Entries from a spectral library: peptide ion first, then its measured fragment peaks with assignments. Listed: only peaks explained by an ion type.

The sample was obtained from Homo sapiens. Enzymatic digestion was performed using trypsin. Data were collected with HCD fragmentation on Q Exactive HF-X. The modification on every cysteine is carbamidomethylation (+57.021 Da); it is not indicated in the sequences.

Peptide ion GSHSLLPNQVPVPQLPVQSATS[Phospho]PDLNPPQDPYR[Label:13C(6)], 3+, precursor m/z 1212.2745
226.119 = 12 (PQ internal), 325.188 = 6 (LPN internal), 339.203 = 12 (PQL internal), 340.162 = 5 (PNQ internal), 438.199 = 4 (PPQD internal), 439.231 = 7 (PNQV internal), 439.727 = 7 (y(7)²⁺), 441.256 = 37 (y(3))
464.225 = 5 (b(5)-H2O), 482.236 = 7 (b(5)), 535.326 = 9 (PVPQL internal), 556.282 = 4 (y(4)), 567.327 = 3 (a(6)), 577.311 = 7 (b(6)-H2O), 595.321 = 30 (b(6)), 635.353 = 9 (PNQVPV internal)
663.384 = 4 (PQLPVQ internal), 781.394 = 9 (y(6)), 860.442 = 3 (y(7)-H2O), 878.448 = 100 (y(7)), 934.478 = 9 (b(9)), 992.492 = 18 (y(8)), 1005.553 = 3 (a(10)), 1015.531 = 4 (b(10)-H2O)
1033.545 = 46 (b(10)), 1105.577 = 9 (y(9)), 1201.668 = 3 (a(12)), 1203.583 = 8 (y(21)²⁺), 1229.667 = 35 (b(12)), 1317.656 = 25 (y(11)), 1386.684 = 5 (y(12)-H3PO4), 1454.785 = 5 (b(14))
1484.654 = 3 (y(12)), 1487.729 = 5 (y(13)-H3PO4), 1567.865 = 16 (b(15)), 1585.703 = 3 (y(13)), 1656.737 = 3 (y(14)), 1743.761 = 4 (y(15)), 1969.983 = 5 (y(18)-H3PO4), 2067.965 = 6 (y(18))
Confidence: 99%

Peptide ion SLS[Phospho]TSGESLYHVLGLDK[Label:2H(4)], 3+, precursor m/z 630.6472
201.124 = 100 (b(2)), 237.136 = 13 (HV internal), 248.154 = 12 (y(2)-H2O), 256.093 = 10 (SGE-H2O internal), 266.166 = 72 (y(2)), 270.146 = 45 (b(3)-H3PO4), 274.104 = 21 (SGE internal), 301.131 = 11 (YH internal)
368.124 = 13 (b(3)), 371.194 = 17 (b(4)-H3PO4), 379.250 = 11 (y(3)), 393.246 = 29 (y(7)²⁺), 400.200 = 9 (YHV internal), 436.272 = 83 (y(4)), 474.777 = 17 (y(8)²⁺), 549.355 = 95 (y(5))
574.835 = 27 (y(10)²⁺), 597.989 = 9 (precursor-H3PO4³⁺), 639.356 = 10 (y(11)²⁺), 644.291 = 10 (b(7)-H3PO4), 648.425 = 72 (y(6)), 667.867 = 37 (y(12)²⁺), 702.382 = 12 (y(13)-H2O²⁺), 702.881 = 13 (y(13)-H2O²⁺ 13C)
711.384 = 60 (y(13)²⁺), 731.323 = 10 (b(8)-H3PO4), 761.911 = 19 (y(14)²⁺), 785.484 = 95 (y(7)), 796.419 = 37 (y(15)-H3PO4²⁺), 948.547 = 89 (y(8)), 1061.632 = 26 (y(9)), 1148.663 = 51 (y(10))
1334.730 = 25 (y(12))
Confidence: 98%